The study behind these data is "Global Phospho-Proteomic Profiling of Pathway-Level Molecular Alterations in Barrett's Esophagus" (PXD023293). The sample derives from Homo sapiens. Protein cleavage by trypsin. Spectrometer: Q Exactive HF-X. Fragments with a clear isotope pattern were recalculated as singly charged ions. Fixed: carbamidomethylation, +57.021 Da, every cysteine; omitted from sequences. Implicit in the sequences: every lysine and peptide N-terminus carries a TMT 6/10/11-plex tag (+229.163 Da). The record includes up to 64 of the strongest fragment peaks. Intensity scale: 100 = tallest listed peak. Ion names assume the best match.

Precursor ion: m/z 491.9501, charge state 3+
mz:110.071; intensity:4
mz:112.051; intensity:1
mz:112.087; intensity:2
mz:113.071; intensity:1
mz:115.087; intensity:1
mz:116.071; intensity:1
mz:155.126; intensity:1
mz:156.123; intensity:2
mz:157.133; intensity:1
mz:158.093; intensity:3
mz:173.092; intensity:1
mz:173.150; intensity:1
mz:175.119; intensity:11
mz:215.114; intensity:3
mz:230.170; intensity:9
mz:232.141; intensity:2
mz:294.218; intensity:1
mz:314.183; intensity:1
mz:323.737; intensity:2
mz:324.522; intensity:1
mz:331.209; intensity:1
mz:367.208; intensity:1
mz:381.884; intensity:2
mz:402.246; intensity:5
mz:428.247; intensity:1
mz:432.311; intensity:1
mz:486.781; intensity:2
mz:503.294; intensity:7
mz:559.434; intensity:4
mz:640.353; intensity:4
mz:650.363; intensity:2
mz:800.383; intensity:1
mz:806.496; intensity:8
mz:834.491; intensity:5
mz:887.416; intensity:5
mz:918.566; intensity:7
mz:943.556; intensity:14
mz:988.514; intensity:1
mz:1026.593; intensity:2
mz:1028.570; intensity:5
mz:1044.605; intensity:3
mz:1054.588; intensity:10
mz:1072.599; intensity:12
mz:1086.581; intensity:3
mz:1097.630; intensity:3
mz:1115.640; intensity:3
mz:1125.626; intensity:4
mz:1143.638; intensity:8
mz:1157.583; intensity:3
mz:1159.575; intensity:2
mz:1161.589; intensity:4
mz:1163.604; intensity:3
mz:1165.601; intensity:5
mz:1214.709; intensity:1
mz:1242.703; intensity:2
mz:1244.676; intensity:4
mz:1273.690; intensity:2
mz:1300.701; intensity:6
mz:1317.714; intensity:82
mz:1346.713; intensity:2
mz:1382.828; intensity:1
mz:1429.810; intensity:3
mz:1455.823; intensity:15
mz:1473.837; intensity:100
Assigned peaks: 175.119 -> y(1) | 232.141 -> y(2) | 331.209 -> y(3) | 402.246 -> y(4) | 503.294 -> y(5) | 640.353 -> y(6) | 800.383 -> y(7) | 887.416 -> y(8) | 294.218 -> b(1)^2 | 834.491 -> b(3) | 1072.599 -> b(5) | 1143.638 -> b(6) | 1242.703 -> b(7) | 650.363 -> b(8)^2 | 158.093 -> y(1)-NH3 | 215.114 -> y(2)-NH3 | 314.183 -> y(3)-NH3 | 1054.588 -> b(5)-H2O | 1125.626 -> b(6)-H2O | 559.434 -> a(1) | 806.496 -> a(3) | 1044.605 -> a(5) | 1115.640 -> a(6) | 1214.709 -> a(7) | 1473.837 -> p | 110.071 -> imm(H) | 112.087 -> imm(R-NH3) | 230.170 -> intact tag
Best match: KSCHTAVGR [99%]
Modified residues: only the fixed ones
Formula: C56[13C]8H110N18[15N]2O17S
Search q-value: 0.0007
Protein's organism: Homo sapiens
Measured neutral mass: 1472.828 Da
Stretches of unproven order: none